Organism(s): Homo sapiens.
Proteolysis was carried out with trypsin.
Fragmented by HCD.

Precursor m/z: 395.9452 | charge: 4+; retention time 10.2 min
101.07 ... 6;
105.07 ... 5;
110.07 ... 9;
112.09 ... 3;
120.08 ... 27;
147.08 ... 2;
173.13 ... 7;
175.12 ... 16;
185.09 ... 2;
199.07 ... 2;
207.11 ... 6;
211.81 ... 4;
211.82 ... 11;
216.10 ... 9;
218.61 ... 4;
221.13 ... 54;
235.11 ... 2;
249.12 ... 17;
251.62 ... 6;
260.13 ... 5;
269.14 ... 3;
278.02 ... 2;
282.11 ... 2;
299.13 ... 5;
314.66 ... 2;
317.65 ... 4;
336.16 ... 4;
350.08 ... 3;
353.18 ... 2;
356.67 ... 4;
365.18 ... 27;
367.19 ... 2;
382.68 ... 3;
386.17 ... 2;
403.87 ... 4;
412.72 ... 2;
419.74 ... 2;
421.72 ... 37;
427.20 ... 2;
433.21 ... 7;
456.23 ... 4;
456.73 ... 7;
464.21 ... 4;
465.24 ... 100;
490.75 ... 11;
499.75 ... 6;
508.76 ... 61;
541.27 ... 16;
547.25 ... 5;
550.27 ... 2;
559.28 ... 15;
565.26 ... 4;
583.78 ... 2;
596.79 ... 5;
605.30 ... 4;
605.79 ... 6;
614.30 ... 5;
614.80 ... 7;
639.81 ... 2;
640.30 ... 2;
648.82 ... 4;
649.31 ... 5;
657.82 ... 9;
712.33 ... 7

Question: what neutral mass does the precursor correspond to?
Using (m/z − 1.00728) × 4, the mass is 1579.752 Da.

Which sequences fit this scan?
TFSQTSSLTC[Carbamidomethyl]HRR - 99%

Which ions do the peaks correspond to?
175.12 (y1), 314.66 (y4++), 365.18 (y5++), 421.72 (y6++), 465.24 (y7++), 508.76 (y8++), 559.28 (y9++), 249.12 (b2), 336.16 (b3), 464.21 (b4), 565.26 (b5), 712.33 (y5-NH3), 356.67 (y5-NH3++), 412.72 (y6-H2O++), 456.23 (y7-H2O++), 456.73 (y7-NH3++), 499.75 (y8-H2O++), 550.27 (y9-H2O++), 614.30 (y10-H2O++), 614.80 (y10-NH3++), 657.82 (y11-H2O++), 547.25 (b5-H2O), 221.13 (a2), 207.11 (FS-CO internal), 216.10 (SQ internal), 235.11 (FS internal), 101.07 (immonium Q), 110.07 (immonium H), 112.09 (immonium R-NH3), 120.08 (immonium F)

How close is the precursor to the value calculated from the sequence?
m/z (calc) = 395.9454; error = -0.5 ppm.